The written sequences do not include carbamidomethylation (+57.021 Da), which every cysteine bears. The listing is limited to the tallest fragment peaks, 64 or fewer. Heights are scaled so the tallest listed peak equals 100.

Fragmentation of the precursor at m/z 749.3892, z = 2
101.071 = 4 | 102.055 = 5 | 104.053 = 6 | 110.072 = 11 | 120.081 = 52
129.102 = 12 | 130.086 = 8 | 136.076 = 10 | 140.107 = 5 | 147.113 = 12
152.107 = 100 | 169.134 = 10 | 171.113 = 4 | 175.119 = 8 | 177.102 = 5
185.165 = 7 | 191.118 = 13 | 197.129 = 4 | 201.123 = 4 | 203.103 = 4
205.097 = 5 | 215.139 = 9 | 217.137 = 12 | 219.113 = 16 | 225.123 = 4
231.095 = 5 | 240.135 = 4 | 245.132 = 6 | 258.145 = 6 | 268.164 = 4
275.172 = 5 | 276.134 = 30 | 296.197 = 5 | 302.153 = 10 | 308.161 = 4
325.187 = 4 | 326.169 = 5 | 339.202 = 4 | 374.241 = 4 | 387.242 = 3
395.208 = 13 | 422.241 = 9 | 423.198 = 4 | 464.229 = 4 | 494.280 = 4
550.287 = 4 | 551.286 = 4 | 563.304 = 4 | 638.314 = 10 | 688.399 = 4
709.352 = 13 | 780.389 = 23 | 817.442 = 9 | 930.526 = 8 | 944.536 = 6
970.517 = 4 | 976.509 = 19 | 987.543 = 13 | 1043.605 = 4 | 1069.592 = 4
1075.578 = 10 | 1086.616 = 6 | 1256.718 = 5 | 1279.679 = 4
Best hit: FAGFVK(cr)AASEFQK, 0.90
Modifications: crotonylation on K6; Molecular formula: C72H104N16O19; Matched intensity: 42%; Bonds covered: 11 of 12; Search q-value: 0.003; Source protein: CTP synthase (pyrG, P0A7E7); Position in protein: 529-541; Species: Escherichia coli; Observed mass: 1496.764 Da
Fragment ions:
101.07,imm. Q
102.06,imm. E
120.08,imm. F
129.10,y1-H2O
130.09,y1-NH3
147.11,y1
191.12,a2
219.11,b2
258.15,y2-NH3
275.17,y2
276.13,b3
339.20,int(K(cr)AA)
422.24,y3
551.29,y4
638.31,y5
709.35,y6
780.39,y7
976.51,y8
1075.58,y9
1279.68,y11

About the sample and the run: Sample source (organism): Escherichia coli. The study asks whether lysine crotonylation occurs in Escherichia coli and how the crotonyltransferase YjgM affects polymyxin resistance through crotonylation of PmrA. Crotonylated peptides were enriched from whole-cell protein digests and analysed by LC-MS/MS. Only one wild-type run is deposited here. The sample: material: whole-cell protein; genotype: wild type; extract: crotonyl-lysine peptide enrichment. Enzymatic digestion was performed using trypsin. The peptide ions were fragmented by HCD; the mass spectrometer was Q Exactive.